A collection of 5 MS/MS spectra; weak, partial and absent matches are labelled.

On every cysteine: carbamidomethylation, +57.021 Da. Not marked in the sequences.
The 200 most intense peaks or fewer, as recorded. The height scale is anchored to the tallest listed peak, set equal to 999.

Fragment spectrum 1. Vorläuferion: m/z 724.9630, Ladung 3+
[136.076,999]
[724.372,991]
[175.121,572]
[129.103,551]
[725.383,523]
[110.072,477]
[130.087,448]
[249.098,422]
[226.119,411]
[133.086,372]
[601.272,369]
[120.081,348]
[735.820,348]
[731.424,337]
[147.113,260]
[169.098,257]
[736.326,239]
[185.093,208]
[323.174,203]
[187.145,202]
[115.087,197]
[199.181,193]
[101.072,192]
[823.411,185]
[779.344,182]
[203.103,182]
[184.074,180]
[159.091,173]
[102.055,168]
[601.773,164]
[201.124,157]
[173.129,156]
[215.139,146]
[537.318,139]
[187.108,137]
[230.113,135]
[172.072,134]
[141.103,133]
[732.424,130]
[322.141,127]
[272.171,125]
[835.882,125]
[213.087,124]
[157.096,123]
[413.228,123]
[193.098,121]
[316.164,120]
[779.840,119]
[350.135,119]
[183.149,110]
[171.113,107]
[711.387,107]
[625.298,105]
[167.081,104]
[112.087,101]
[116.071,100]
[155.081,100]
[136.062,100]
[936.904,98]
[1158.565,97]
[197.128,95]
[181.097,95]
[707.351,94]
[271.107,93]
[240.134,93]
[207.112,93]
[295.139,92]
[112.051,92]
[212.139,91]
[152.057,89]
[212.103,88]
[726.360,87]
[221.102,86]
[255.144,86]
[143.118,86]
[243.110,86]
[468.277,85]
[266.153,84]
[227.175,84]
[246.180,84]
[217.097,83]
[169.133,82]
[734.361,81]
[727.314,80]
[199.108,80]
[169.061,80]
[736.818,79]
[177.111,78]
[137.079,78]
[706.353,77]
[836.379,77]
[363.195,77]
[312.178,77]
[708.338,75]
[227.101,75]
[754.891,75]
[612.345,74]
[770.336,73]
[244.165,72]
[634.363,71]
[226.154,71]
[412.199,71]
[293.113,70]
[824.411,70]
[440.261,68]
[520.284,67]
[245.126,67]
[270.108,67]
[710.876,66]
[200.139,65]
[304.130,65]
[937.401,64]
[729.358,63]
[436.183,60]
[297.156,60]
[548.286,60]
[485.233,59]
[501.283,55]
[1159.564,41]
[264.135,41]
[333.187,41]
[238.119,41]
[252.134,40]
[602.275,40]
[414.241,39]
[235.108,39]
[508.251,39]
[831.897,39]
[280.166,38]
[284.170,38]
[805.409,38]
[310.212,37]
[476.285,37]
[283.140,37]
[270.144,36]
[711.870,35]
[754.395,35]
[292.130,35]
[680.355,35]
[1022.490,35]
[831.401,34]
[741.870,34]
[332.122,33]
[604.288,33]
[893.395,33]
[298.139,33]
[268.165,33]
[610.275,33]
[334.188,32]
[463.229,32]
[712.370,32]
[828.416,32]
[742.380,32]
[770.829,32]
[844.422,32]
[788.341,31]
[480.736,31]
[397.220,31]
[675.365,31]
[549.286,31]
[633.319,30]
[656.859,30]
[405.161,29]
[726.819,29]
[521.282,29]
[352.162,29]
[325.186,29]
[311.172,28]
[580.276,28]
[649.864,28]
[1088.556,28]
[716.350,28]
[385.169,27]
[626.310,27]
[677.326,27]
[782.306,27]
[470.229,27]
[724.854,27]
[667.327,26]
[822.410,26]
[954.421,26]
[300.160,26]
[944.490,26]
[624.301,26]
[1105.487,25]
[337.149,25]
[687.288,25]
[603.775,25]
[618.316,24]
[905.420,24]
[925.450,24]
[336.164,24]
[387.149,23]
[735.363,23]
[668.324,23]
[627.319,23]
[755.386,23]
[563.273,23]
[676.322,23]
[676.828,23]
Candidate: TTSDLSPGDYS[Phospho]AGEEDRHR
Conf.: 0.90
Source protein: Uncharacterized protein (NCU11236, A7UW48)
Neutral mass: 2171.867 Da
What each peak is: 175.12 [y1] | 312.18 [y2] | 468.28 [y3] | 485.23 [y8^2+] | 203.10 [b2] | 405.16 [b4] | 412.20 [y6-H2O^2+] | 601.27 [y10-H3PO4^2+] | 687.29 [y12-H3PO4^2+] | 735.82 [y13-H3PO4^2+] | 779.34 [y14-H3PO4^2+] | 835.88 [y15-H3PO4^2+] | 893.40 [y16-H3PO4^2+] | 936.90 [y17-H3PO4^2+] | 185.09 [b2-H2O] | 387.15 [b4-H2O] | 270.11 [int. PGD] | 102.06 [imm E] | 110.07 [imm H] | 112.09 [imm R-NH3] | 136.08 [imm Y] | 137.08 [imm Y iso1] | 601.77 [y10-H3PO4^2+ iso1] | 602.28 [y10-H3PO4^2+ iso2] | 736.33 [y13-H3PO4^2+ iso1] | 779.84 [y14-H3PO4^2+ iso1] | 836.38 [y15-H3PO4^2+ iso1] | 937.40 [y17-H3PO4^2+ iso1]

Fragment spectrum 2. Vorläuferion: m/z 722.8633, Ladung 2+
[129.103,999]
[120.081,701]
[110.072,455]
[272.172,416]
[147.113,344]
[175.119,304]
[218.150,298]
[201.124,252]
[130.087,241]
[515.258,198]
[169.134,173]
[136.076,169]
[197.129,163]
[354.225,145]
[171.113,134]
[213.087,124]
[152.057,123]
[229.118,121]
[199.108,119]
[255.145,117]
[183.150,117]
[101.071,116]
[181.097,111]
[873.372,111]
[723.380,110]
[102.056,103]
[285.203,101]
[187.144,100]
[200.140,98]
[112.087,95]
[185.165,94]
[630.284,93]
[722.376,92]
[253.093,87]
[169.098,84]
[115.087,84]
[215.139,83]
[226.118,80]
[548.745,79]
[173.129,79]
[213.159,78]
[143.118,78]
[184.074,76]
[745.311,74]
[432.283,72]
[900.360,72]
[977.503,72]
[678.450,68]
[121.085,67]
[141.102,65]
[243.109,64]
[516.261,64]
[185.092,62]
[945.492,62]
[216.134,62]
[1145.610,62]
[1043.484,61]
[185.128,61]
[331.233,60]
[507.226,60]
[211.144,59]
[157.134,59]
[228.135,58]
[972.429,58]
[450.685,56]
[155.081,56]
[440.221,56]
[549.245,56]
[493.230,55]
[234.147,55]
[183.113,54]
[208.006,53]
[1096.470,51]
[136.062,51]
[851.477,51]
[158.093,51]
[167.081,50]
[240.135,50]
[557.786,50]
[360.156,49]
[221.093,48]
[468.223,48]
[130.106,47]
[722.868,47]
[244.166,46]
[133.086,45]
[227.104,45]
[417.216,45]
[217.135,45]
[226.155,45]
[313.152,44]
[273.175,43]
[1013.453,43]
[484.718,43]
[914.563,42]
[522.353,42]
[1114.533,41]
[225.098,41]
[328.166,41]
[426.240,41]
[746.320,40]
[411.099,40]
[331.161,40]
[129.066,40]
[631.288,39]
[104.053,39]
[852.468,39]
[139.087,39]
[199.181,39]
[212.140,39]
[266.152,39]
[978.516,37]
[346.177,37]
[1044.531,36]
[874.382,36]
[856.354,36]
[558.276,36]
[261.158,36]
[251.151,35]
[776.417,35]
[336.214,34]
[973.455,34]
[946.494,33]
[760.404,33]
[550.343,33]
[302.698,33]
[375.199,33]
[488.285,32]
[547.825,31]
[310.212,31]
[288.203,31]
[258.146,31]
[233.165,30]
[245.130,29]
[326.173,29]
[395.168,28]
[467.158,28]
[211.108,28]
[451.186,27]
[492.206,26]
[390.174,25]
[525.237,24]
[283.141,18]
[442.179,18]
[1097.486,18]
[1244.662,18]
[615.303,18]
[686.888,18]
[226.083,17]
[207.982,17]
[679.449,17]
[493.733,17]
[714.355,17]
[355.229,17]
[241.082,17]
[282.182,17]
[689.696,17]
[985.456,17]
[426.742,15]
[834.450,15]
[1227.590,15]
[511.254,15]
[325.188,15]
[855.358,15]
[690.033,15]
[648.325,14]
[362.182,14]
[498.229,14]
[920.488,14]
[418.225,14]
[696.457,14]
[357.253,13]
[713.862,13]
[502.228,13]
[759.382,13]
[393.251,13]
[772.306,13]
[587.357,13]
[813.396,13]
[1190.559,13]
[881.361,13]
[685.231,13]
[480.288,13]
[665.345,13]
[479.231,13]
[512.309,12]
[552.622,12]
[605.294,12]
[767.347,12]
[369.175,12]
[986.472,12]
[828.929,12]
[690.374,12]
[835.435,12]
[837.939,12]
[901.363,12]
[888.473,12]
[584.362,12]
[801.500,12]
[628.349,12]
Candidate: SKDHGSCQITIAK
Conf.: 0.99
Source protein: Small ribosomal subunit protein eS21 (crp-7, O93798)
Neutral mass: 1443.712 Da
What each peak is: 147.11 [y1] | 218.15 [y2] | 331.23 [y3] | 432.28 [y4] | 920.49 [y8] | 977.50 [y9] | 557.79 [y10^2+] | 615.30 [y11^2+] | 216.13 [b2] | 331.16 [b3] | 468.22 [b4] | 525.24 [b5] | 772.31 [b7] | 900.36 [b8] | 450.69 [b8^2+] | 1013.45 [b9] | 507.23 [b9^2+] | 1227.59 [b11] | 129.10 [y1-H2O] | 130.09 [y1-NH3] | 200.14 [y2-H2O] | 201.12 [y2-NH3] | 199.11 [b2-NH3] | 313.15 [b3-H2O] | 1096.47 [b10-H2O] | 548.75 [b10-H2O^2+] | 605.29 [b11-H2O^2+] | 985.46 [a9] | 713.86 [prec-H2O^2+] | 714.36 [prec-NH3^2+] | 722.87 [prec^2+] | 101.07 [imm Q] | 110.07 [imm H] | 130.11 [y1-H2O iso1] | 451.19 [b8^2+ iso1] | 549.25 [b10-H2O^2+ iso1] | 901.36 [b8 iso1]

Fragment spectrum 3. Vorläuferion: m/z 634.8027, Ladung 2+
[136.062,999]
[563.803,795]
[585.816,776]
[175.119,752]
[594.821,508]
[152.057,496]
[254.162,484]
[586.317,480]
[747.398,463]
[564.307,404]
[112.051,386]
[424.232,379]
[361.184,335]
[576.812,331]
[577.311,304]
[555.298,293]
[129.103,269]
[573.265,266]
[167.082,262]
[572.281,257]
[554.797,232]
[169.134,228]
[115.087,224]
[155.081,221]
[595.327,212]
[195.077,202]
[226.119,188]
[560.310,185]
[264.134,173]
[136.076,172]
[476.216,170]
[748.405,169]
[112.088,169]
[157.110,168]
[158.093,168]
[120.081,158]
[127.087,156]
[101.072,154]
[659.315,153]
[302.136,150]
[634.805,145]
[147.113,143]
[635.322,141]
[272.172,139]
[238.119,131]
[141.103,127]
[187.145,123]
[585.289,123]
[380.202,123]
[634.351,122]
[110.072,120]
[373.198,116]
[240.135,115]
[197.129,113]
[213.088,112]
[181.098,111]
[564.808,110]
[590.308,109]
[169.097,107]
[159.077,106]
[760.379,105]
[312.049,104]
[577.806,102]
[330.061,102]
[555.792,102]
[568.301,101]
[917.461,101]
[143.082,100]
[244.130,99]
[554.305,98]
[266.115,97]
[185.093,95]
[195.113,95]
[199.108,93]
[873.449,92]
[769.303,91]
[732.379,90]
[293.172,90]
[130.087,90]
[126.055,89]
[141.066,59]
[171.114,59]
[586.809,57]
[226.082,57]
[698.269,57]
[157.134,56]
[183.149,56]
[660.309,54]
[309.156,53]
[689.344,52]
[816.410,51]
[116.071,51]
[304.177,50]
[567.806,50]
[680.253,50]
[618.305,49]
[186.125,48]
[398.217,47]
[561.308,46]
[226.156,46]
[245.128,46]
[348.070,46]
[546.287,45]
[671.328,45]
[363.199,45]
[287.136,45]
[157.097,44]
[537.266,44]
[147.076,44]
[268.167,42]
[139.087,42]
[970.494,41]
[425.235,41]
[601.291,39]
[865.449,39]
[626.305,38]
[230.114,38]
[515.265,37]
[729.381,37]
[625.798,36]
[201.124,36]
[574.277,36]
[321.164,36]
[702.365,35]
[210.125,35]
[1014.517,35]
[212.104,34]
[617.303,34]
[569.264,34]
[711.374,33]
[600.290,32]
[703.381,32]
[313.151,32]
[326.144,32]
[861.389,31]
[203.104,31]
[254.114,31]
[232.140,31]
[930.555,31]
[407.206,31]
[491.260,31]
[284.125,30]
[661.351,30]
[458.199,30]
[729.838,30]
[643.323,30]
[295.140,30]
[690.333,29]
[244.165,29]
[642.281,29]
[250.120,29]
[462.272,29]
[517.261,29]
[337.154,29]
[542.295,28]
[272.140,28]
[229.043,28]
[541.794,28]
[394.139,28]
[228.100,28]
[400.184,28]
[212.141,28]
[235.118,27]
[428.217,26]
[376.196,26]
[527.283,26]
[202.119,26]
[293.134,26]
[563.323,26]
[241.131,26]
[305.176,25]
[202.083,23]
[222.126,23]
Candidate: RPTS[Phospho]PSTVTSR
Conf.: 0.90
Next best: RPT[Phospho]SPSTVTSR [0.10]
The doubt is over which residue is modified.
Source protein: Uncharacterized protein (NCU08889, V5IMH5)
Neutral mass: 1267.591 Da
What each peak is, taking the likeliest candidate: 175.12 [y1] | 363.20 [y3] | 462.27 [y4] | 563.32 [y5] | 747.40 [y7] | 254.16 [b2] | 157.11 [y1-H2O] | 158.09 [y1-NH3] | 245.13 [y2-NH3] | 546.29 [y5-NH3] | 729.38 [y7-H2O] | 816.41 [y8-H3PO4] | 917.46 [y9-H3PO4] | 1014.52 [y10-H3PO4] | 424.23 [b4-H3PO4] | 585.82 [prec-H3PO4^2+] | 625.80 [prec-H2O^2+] | 634.81 [prec^2+] | 112.09 [imm R-NH3] | 425.24 [b4-H3PO4 iso1] | 586.32 [prec-H3PO4^2+ iso1] | 626.31 [prec-H2O^2+ iso1] | 748.41 [y7 iso1]

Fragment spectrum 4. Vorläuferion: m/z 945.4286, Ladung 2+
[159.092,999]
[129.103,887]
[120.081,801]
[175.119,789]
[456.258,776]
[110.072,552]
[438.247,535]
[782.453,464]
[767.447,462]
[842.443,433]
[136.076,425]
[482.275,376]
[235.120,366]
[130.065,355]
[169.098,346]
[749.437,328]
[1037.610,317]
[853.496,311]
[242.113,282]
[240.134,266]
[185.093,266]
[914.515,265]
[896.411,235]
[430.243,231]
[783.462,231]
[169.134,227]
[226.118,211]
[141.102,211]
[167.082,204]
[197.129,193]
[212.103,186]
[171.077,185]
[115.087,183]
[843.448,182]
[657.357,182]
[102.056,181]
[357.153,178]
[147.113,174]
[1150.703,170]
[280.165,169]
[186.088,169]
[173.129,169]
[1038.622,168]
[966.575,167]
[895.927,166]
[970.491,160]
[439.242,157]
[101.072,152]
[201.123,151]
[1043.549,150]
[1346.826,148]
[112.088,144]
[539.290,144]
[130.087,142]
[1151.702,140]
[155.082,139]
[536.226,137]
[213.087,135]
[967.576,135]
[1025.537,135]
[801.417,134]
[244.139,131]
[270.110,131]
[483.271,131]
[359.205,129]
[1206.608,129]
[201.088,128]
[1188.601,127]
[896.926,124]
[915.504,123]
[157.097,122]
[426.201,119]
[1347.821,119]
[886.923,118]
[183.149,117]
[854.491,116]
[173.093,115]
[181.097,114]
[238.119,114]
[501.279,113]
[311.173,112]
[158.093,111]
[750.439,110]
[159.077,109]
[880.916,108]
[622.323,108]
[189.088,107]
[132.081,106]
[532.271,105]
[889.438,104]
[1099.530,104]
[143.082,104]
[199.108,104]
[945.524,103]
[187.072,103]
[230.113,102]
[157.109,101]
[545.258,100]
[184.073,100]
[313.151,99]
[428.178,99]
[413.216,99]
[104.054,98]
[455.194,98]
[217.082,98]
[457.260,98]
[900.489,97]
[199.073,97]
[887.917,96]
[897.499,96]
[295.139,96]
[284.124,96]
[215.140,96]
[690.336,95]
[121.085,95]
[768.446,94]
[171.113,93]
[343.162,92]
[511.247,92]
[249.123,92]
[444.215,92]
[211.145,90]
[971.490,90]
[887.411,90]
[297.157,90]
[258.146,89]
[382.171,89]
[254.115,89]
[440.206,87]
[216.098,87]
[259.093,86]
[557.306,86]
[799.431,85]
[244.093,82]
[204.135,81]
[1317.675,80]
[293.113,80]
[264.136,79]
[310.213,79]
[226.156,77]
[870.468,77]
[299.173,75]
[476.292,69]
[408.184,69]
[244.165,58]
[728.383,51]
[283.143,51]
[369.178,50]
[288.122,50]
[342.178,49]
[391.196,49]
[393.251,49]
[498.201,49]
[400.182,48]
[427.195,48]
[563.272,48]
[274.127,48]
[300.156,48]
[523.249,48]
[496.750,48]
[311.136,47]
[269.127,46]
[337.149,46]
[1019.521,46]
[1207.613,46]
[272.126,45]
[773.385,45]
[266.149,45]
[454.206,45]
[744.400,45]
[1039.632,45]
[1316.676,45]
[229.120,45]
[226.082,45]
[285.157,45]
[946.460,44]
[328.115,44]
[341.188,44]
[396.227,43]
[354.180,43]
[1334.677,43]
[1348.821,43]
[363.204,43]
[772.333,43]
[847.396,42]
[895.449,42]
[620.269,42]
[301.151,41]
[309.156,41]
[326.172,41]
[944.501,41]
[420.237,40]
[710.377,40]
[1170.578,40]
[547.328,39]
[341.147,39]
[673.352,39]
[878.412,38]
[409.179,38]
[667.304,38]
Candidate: WSTT[Phospho]GAYEFPLTPPSR
Conf.: 0.40
Next best: WS[Phospho]TTGAYEFPLTPPSR [0.30]; WST[Phospho]TGAYEFPLTPPSR [0.15]
The doubt is over which residue is modified.
Source protein: Uncharacterized protein (NCU01881, V5IQP0)
Neutral mass: 1888.843 Da
What each peak is, taking the likeliest candidate: 175.12 [y1] | 359.21 [y3] | 456.26 [y4] | 557.31 [y5] | 767.45 [y7] | 914.52 [y8] | 1043.55 [y9] | 1206.61 [y10] | 1334.68 [y12] | 157.11 [y1-H2O] | 158.09 [y1-NH3] | 244.14 [y2-H2O] | 341.19 [y3-H2O] | 342.18 [y3-NH3] | 438.25 [y4-H2O] | 539.29 [y5-H2O] | 749.44 [y7-H2O] | 897.50 [y8-NH3] | 1025.54 [y9-H2O] | 1188.60 [y10-H2O] | 1316.68 [y12-H2O] | 1317.68 [y12-NH3] | 357.15 [b3-H2O] | 102.06 [imm E] | 112.09 [imm R-NH3] | 120.08 [imm F] | 136.08 [imm Y] | 159.09 [imm W] | 121.09 [imm F iso1] | 457.26 [y4 iso1] | 750.44 [y7-H2O iso1] | 768.45 [y7 iso1] | 1207.61 [y10 iso1]

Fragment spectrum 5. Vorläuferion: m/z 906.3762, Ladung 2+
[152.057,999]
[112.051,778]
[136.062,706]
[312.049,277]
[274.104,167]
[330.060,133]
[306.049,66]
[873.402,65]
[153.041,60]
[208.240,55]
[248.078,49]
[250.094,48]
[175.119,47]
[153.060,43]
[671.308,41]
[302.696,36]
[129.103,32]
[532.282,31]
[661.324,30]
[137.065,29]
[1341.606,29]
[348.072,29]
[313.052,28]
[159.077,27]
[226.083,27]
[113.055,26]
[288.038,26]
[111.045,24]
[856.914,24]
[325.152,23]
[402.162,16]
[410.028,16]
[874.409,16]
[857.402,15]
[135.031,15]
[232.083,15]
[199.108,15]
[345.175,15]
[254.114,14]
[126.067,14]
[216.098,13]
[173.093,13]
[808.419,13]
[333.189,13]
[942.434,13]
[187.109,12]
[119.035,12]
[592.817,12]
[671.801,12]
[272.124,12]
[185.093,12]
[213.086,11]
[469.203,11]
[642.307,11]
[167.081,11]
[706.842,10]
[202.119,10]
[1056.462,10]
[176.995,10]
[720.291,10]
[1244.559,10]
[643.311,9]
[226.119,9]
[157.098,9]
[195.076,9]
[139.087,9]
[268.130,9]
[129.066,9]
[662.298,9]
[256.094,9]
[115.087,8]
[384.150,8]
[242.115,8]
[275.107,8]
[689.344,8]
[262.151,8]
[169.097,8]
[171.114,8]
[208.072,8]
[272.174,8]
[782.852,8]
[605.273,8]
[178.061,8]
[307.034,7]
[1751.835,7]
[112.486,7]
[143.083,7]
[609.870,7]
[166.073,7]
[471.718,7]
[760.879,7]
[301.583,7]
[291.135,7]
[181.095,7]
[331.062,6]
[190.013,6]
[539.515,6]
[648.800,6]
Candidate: TGDVPSTNS[Phospho]PDEAQASR
Conf.: 0.85
Source protein: Zn(2)-C6 fungal-type domain-containing protein (NCU01386, Q1K6Z9)
Neutral mass: 1810.738 Da
What each peak is: 175.12 [y1] | 262.15 [y2] | 333.19 [y3] | 532.28 [y5] | 661.32 [y6] | 873.40 [y8] | 720.29 [y13^2+] | 159.08 [b2] | 274.10 [b3] | 942.43 [y9-H3PO4] | 471.72 [y9-H3PO4^2+] | 1056.46 [y10-H3PO4] | 1244.56 [y12-H3PO4] | 1341.61 [y13-H3PO4] | 671.31 [y13-H3PO4^2+] | 256.09 [b3-H2O] | 857.40 [prec-H3PO4^2+] | 275.11 [b3 iso1] | 874.41 [y8 iso1]

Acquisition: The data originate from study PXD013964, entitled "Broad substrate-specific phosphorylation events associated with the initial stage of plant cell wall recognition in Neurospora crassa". The specimen is from Neurospora crassa. Peptides were generated by digestion with trypsin. The measurements were made on Q Exactive.